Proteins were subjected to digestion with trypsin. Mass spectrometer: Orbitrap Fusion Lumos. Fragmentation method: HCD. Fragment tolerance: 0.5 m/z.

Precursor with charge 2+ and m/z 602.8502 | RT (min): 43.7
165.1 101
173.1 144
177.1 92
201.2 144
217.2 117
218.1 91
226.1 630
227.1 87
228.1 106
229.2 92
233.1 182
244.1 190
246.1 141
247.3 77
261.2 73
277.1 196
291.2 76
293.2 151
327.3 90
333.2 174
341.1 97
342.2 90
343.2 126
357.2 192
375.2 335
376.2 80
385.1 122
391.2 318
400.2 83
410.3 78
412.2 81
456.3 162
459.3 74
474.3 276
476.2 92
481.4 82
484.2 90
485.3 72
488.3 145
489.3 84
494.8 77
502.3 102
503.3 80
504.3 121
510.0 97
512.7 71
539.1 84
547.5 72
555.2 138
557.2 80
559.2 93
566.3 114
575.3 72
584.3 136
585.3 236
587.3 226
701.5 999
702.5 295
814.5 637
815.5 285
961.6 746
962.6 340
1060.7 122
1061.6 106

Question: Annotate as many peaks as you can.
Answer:
- 246.1: y2
- 375.2: y3
- 474.3: y4
- 587.3: y5
- 701.5: y6
- 814.5: y7
- 961.6: y8
- 481.4: y8^2+
- 1060.7: y9
- 244.1: b2
- 391.2: b3
- 504.3: b4
- 228.1: y2-H2O
- 357.2: y3-H2O
- 456.3: y4-H2O
- 226.1: b2-H2O
- 476.2: a4
- 376.2: y3 13C
- 702.5: y6 13C
- 815.5: y7 13C
- 962.6: y8 13C

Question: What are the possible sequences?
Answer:
1) (+43.01)-TVFINIVEVK 0.85

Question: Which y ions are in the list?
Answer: y2, y3, y4, y5, y6, y7, y8 and y9.